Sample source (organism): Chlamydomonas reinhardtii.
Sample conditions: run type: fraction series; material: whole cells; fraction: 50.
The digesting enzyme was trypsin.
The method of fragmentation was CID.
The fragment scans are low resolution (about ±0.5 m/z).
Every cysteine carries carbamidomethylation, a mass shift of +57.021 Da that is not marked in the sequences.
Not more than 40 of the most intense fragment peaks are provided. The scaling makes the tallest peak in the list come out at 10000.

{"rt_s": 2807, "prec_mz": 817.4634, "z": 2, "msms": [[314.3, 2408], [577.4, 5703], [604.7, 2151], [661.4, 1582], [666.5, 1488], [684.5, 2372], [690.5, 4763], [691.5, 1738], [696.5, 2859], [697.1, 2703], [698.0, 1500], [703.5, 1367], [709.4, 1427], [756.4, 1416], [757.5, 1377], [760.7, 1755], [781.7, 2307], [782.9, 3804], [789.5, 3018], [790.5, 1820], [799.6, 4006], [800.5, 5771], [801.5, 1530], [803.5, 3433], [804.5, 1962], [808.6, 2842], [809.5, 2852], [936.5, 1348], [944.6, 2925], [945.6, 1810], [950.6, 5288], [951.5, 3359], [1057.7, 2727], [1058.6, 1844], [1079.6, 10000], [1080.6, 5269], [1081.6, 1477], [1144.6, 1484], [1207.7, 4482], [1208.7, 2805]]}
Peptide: IEALKEFILSQGASK
Estimated probability: 0.99
Competing matches: none found
Chemical formula: C74H124N18O23; Theoretical neutral mass: 1632.9087 Da; Intensity explained: 64%; Backbone bonds with an ion: 9 of 14; From protein: glutamate--tRNA ligase (CHLRE_11g467547v5, A8JF35); Location: 510-524; Neutral mass: 1632.912 Da
Marked peaks: b3 at 314.3 | y6 at 577.4 | y11²⁺ at 604.7 | b6-H2O at 666.5 | b6 at 684.5 | y7 at 690.5 | y7 13C at 691.5 | y13²⁺ at 696.5 | y8 at 803.5 | y8 13C at 804.5 | parent-H2O²⁺ at 808.6 | b8 at 944.6 | b8 13C at 945.6 | y9 at 950.6 | y9 13C at 951.5 | b9 at 1057.7 | b9 13C at 1058.6 | y10 at 1079.6 | y10 13C at 1080.6 | b10 at 1144.6 | y11 at 1207.7 | y11 13C at 1208.7